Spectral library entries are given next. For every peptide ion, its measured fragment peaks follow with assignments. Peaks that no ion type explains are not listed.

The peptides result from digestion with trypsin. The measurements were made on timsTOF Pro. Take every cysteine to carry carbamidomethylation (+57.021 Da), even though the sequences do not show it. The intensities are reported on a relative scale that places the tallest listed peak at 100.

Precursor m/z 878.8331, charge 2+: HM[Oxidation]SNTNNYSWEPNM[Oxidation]
[280.093, 7][y2] [360.121, 19][y3-17] [377.147, 100][y3] [481.175, 3][b8-17(2+)] [486.169, 4][b4] [506.192, 15][y4]
[692.271, 4][y5] [701.272, 4][b6] [761.295, 4][y6-18] [762.279, 4][y6-17] [779.297, 8][y6] [869.837, 10][p-18(2+)]
[978.369, 20][b8] [1065.401, 8][b9] [1170.440, 4][y9] [1223.490, 5][a10] [1251.480, 12][b10] [1362.503, 8][b11-18]
[1380.516, 69][b11]
How sure: very high, 99%